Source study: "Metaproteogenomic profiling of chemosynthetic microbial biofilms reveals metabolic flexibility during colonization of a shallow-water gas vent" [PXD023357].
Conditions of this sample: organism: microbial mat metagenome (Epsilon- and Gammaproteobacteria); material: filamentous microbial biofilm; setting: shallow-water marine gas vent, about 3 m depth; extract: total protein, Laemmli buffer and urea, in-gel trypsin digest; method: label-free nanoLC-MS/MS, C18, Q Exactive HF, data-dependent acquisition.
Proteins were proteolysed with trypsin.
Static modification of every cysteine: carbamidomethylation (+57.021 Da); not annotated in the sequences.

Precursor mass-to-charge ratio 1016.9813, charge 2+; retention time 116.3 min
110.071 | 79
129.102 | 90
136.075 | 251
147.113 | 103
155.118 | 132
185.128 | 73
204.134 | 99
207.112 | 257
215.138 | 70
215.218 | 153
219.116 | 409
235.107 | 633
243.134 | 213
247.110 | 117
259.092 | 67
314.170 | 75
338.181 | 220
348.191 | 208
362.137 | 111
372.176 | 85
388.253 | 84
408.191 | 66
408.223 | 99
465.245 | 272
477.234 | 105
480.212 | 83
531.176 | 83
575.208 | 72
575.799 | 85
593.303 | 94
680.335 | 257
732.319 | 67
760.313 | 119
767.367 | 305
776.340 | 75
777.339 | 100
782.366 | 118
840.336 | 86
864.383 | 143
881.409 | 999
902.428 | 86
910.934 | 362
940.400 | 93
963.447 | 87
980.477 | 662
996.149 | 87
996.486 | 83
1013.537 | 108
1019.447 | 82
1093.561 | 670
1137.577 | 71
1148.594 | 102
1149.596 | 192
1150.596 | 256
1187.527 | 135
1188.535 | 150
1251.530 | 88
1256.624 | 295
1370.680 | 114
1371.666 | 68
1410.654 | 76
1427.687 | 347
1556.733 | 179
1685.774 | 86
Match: YAIEEGNYLVNSSQGGGFK
Assignment confidence: low
Other possibilities: YALEEGNYLVNSSQGGGFK, low
Leucine and isoleucine cannot be told apart here.
Fragment matches (best match): y1-H2O (129.102), imm(Y) (136.075), y1 (147.113), int AI (185.128), a2 (207.112), int IE-CO (215.138), b2 (235.107), int IE (243.134), int EE (259.092), int AIE (314.170), b3 (348.191), int IEE (372.176), y4 (408.223), y5 (465.245), b4 (477.234), y6 (593.303), y7 (680.335), b7-NH3 (760.313), y8 (767.367), b7 (777.339), y9-NH3 (864.383), y9 (881.409), b8 (940.400), y10-NH3 (963.447), y10 (980.477), y11 (1093.561), y12 (1256.624), y14-NH3 (1410.654), y14 (1427.687), y15 (1556.733), y16 (1685.774)